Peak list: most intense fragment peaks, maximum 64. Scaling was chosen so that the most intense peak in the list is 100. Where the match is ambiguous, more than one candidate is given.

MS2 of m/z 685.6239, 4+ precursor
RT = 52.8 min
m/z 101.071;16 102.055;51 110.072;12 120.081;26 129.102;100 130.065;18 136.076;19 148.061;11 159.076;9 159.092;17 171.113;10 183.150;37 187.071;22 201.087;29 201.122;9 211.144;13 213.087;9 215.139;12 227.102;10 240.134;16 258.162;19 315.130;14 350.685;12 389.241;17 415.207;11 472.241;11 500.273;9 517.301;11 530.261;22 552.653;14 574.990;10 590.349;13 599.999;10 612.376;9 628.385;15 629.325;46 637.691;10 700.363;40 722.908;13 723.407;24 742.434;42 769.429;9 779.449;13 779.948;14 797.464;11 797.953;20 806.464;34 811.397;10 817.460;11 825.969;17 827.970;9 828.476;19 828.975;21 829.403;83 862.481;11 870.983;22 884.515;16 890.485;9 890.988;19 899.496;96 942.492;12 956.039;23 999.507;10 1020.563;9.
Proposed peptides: {"KQADSVAELGEQIDNLQRVKQKLE": 0.99}
PTMs: none
Elemental formula: C116H199N35O41
Theoretical neutral mass: 2738.4563 Da
Cleavages seen: 12 of 23
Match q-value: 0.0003
Order taken from the database: K1-S5, I13-D14, N15-K20, K22-L23
Explained peaks: {"148.061": "y1", "389.241": "y3", "517.301": "y4", "628.385": "y10++", "742.434": "y12++", "806.464": "y13++", "870.983": "y14++", "899.496": "y15++", "599.999": "y15+++", "956.039": "y16++", "637.691": "y16+++", "1020.563": "y17++", "530.261": "b5", "629.325": "b6", "700.363": "b7", "350.685": "b7++", "829.403": "b8", "415.207": "b8++", "942.492": "b9", "999.507": "b10", "500.273": "y4-NH3", "797.464": "y13-H2O++", "797.953": "y13-NH3++", "862.481": "y14-NH3++", "890.485": "y15-H2O++", "890.988": "y15-NH3++", "240.134": "b2-NH3", "120.081": "b2-H2O++", "811.397": "b8-H2O", "159.076": "internal AD-CO", "171.113": "internal VA", "187.071": "internal AD", "201.087": "internal AE", "315.130": "internal QAD", "101.071": "Imm-Q", "102.055": "Imm-E"}

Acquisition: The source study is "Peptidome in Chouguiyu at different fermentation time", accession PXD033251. The sample is from Siniperca chuatsi. Recorded for this sample: material: fermented fish (Chouguiyu); treatment: spontaneous fermentation; time: 8 days fermentation; extract: peptide extract (0.01 M HCl, ethanol deproteinised). The workflow contained no protease digestion step. The instrument was Q Exactive HF, and the fragmentation method was HCD.